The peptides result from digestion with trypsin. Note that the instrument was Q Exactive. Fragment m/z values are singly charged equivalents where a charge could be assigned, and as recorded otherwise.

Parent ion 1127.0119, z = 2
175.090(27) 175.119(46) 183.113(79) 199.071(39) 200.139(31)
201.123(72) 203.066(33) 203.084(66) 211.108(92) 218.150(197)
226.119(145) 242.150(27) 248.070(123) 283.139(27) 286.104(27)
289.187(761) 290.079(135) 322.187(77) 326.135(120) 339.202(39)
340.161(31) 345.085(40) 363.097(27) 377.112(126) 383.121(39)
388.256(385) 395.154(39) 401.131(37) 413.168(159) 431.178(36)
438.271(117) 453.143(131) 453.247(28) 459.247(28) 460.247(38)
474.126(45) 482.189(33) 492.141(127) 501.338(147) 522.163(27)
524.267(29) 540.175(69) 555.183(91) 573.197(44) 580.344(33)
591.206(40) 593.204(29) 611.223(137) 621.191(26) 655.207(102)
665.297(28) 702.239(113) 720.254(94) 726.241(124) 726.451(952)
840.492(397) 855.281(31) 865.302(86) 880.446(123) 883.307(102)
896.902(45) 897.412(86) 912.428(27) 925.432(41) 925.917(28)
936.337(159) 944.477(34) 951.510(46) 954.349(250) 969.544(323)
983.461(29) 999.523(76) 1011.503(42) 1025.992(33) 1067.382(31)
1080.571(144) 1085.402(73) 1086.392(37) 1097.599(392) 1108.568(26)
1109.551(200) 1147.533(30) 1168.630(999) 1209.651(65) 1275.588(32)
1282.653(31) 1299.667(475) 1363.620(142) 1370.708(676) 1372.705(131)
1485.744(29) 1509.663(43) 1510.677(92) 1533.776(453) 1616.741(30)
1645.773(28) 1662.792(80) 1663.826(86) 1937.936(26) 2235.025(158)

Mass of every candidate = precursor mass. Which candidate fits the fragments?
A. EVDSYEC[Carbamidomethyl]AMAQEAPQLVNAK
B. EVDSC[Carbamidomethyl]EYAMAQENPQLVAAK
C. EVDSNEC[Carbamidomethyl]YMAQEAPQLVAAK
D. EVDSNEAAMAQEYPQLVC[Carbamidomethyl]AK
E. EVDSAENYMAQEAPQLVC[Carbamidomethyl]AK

EVDSC[Carbamidomethyl]EYAMAQENPQLVAAK, labeled B.

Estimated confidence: 0.99
Ions assigned:
175.09: int AM-28
200.14: y2-18
201.12: a2
203.07: int DS
203.08: int AM
211.11: b2-18
218.15: y2
226.12: int PQ
242.15: int QL
248.07: int SC[Carbamidomethyl]
289.19: y3
290.08: int C[Carbamidomethyl]E
326.14: b3-18
339.20: int PQL
340.16: int NPQ
345.09: int DSC[Carbamidomethyl]-18
363.10: int DSC[Carbamidomethyl]
377.11: int SC[Carbamidomethyl]E
388.26: y4
413.17: b4-18
431.18: b4
438.27: int PQLV
453.14: int C[Carbamidomethyl]EY
453.25: int NPQL
492.14: int DSC[Carbamidomethyl]E
501.34: y5
540.18: int SC[Carbamidomethyl]EY
573.20: b5-18
580.34: int PQLVAA
591.21: b5
702.24: b6-18
720.25: b6
726.45: y7
840.49: y8
865.30: b7-18
883.31: b7
936.34: b8-18
951.51: y9-18
954.35: b8
969.54: y9
1067.38: b9-18
1080.57: y10-17
1085.40: b9
1097.60: y10
1168.63: y11
1282.65: y12-17
1299.67: y12
1370.71: y13
1533.78: y14
1645.77: y15-17
1662.79: y15